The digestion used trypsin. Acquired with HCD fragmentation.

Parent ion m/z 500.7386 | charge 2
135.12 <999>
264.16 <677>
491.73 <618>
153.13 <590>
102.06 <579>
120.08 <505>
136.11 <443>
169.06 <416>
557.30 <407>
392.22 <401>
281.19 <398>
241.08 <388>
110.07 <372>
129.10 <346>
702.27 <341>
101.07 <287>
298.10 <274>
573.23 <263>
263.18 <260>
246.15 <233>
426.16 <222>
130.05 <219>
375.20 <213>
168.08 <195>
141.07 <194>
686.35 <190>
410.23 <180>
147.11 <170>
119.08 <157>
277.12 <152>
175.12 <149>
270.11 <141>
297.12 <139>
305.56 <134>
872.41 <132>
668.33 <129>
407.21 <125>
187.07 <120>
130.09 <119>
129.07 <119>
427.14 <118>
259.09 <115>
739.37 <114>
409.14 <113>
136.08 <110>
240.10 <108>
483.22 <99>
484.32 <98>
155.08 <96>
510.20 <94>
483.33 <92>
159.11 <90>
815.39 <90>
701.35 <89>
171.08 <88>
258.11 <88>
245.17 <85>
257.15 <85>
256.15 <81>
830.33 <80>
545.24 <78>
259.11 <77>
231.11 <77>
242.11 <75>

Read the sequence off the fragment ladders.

At charge 2+, a precursor m/z of 500.7386 gives a neutral mass of 999.463 Da.

y series, reading in from the C-terminus, initial value water plus a proton (19.018):
y1 153.13: +134.11 = K(+6.02)
y2 281.19: +128.06 = Q
y3 410.23: +129.04 = E
y4 557.30: +147.07 = F
y5 686.35: +129.05 = E
y6 815.39: +129.04 = E
y7 872.41: +57.02 = G
Gap between the last y ion and the whole peptide (MH+): 128.06 = Q

matched_peptide = QGEEFEQK(+6.02); calculated_mass = 999.460 Da.

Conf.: 0.99
Peak annotations:
101.07  a1
102.06  imm E
120.08  imm F
135.12  y1-H2O
136.11  y1-NH3
153.13  y1
168.08  b2-H2O
169.06  b2-NH3
187.07  internal GE
240.10  internal EQ-H2O
241.08  internal EE-H2O
258.11  internal EQ
259.09  internal EE
259.11  internal EF-H2O
263.18  y2-H2O
264.16  y2-NH3
277.12  internal EF
281.19  y2
297.12  b3-H2O
298.10  b3-NH3
392.22  y3-H2O
410.23  y3
426.16  b4-H2O
427.14  b4-NH3
491.73  precursor-H2O++
557.30  y4
573.23  b5-H2O
668.33  y5-H2O
686.35  y5
702.27  b6-H2O
815.39  y6
830.33  b7-H2O
872.41  y7